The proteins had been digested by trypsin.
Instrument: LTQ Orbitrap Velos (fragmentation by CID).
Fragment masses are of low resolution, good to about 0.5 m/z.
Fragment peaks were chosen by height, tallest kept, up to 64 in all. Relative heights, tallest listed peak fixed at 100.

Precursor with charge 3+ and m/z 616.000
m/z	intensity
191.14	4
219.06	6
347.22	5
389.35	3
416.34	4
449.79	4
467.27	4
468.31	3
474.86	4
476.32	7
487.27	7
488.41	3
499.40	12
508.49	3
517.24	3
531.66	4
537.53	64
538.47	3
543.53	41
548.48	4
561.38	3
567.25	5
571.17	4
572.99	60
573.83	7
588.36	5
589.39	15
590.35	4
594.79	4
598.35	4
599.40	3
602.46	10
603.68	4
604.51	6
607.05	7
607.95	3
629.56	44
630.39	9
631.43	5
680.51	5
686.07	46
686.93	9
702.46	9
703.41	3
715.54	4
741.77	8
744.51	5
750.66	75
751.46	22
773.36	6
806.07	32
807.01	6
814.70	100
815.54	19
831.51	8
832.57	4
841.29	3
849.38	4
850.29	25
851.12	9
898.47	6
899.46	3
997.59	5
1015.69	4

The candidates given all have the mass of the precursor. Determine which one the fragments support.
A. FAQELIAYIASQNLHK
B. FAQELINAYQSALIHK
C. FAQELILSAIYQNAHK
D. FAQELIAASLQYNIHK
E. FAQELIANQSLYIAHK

(E)

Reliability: 99%
Peak labels: 744.51 y6, 831.51 y7, 537.53 y9++, 572.99 y10++, 629.56 y11++, 686.07 y12++, 750.66 y13++, 814.70 y14++, 543.53 y14+++, 850.29 y15++, 219.06 b2, 347.22 b3, 476.32 b4, 589.39 b5, 702.46 b6, 1015.69 b9, 499.40 b9-H2O++, 191.14 a2, 590.35 b5 13C, 703.41 b6 13C, 832.57 y7 13C